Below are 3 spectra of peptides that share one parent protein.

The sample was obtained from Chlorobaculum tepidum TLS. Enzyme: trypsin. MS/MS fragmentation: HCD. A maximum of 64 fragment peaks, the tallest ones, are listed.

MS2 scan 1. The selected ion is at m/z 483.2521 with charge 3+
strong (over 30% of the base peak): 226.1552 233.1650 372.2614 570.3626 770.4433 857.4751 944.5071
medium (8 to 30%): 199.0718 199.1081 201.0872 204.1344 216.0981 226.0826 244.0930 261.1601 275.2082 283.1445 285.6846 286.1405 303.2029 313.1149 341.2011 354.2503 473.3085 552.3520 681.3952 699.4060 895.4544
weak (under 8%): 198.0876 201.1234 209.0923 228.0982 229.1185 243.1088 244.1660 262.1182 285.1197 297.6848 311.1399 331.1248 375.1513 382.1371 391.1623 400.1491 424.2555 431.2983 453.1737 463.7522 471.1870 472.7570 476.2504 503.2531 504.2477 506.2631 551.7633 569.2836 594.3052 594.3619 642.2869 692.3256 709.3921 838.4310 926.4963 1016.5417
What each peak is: 275.2082 [y2 +KK], 372.2614 [y3 +P], 473.3085 [y4 +T], 570.3626 [y5 +P], 285.6846 [y5²⁺], 699.4060 [y6 +E], 770.4433 [y7 +A], 857.4751 [y8 +S], 944.5071 [y9 +S], 472.7570 [y9²⁺], 594.3052 [y12²⁺ +DGA], 261.1601 [b2 +FL], 504.2477 [b5 +DGA], 354.2503 [y3-H2O], 552.3520 [y5-H2O], 681.3952 [y6-H2O], 341.2011 [y6-H2O²⁺], 926.4963 [y9-H2O], 463.7522 [y9-H2O²⁺], 233.1650 [a2], 476.2504 [a5], 198.0876 [internal-GAS-H2O], 199.1081 [internal-PT], 201.0872 [internal-AE], 201.1234 [internal-LD-CO], 216.0981 [internal-GAS], 226.1552 [internal-PK], 229.1185 [internal-LD], 244.0930 [internal-DGA], 286.1405 [internal-LDG], 331.1248 [internal-DGAS], 375.1513 [internal-SSAE], 424.2555 [internal-PTPK]
Top hit: FLDGASSAEPTPKK
How sure: very high, 99%

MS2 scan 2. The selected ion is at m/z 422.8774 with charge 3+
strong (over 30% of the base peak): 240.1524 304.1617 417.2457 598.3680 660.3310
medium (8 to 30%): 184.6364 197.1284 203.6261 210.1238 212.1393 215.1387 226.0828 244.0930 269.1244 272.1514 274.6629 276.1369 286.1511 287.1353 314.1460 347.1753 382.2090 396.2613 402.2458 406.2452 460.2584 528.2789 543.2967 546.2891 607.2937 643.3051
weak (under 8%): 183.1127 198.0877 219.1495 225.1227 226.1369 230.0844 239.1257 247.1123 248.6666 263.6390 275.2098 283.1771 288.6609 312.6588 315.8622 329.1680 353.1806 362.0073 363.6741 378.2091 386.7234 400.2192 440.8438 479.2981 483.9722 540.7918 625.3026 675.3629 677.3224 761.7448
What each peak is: 304.1617 [y2 +ER], 417.2457 [y3 +L], 546.2891 [y4 +E], 660.3310 [y5 +N], 276.1369 [b2 +M[Oxidation]K], 347.1753 [b3 +A], 460.2584 [b4 +L], 607.2937 [b5 +M[Oxidation]], 286.1511 [y2-H2O], 287.1353 [y2-NH3], 400.2192 [y3-NH3], 528.2789 [y4-H2O], 643.3051 [y5-NH3], 212.1393 [b2-CH4SO], 283.1771 [b3-CH4SO], 329.1680 [b3-H2O], 396.2613 [b4-CH4SO], 543.2967 [b5-CH4SO], 226.0828 [internal-NE-H2O], 244.0930 [internal-NE]
Top hit: M[Oxidation]KALM[Oxidation]NELER
How sure: very high, 99%

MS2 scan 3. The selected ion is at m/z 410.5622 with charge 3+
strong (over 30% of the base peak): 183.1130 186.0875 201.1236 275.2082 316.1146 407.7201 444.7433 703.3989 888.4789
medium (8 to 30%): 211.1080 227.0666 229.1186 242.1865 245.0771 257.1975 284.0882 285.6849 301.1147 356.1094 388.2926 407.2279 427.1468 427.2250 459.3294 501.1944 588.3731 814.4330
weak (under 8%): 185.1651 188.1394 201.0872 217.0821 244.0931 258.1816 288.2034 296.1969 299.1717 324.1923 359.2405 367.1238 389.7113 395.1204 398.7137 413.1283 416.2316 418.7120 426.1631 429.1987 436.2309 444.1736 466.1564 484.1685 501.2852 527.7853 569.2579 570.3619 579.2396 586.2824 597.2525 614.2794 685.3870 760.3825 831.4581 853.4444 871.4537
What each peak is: 275.2082 [y2 +KK], 388.2926 [y3 +I], 459.3294 [y4 +A], 588.3731 [y5 +E], 703.3989 [y6 +D], 831.4581 [y7 +Q], 416.2316 [y7²⁺], 888.4789 [y8 +G], 444.7433 [y8²⁺], 501.2852 [y9²⁺ +I], 229.1186 [b2 +EV], 257.1975 [y2-H2O], 258.1816 [y2-NH3], 570.3619 [y5-H2O], 285.6849 [y5-H2O²⁺], 685.3870 [y6-H2O], 814.4330 [y7-NH3], 407.2279 [y7-H2O²⁺], 407.7201 [y7-NH3²⁺], 871.4537 [y8-NH3], 436.2309 [y8-NH3²⁺], 211.1080 [b2-H2O], 324.1923 [b3-H2O], 201.1236 [a2], 186.0875 [internal-GQ], 201.0872 [internal-EA], 217.0821 [internal-DE-CO], 227.0666 [internal-DE-H2O], 242.1865 [internal-IK], 244.0931 [internal-QD], 245.0771 [internal-DE], 299.1717 [internal-IGQ], 301.1147 [internal-GQD], 316.1146 [internal-DEA], 429.1987 [internal-DEAI], 444.1736 [internal-QDEA]
Top hit: EVIGQDEAIKK
How sure: very high, 99%

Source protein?
ATP-dependent Clp protease, ATP-binding subunit ClpC (clpC, Q8KFX9).

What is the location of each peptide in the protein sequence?
MKALMNELER (283-292), EVIGQDEAIKK (531-541), FLDGASSAEPTPKK (831-844).

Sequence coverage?
The covered part amounts to 35 of 854 residues (4%).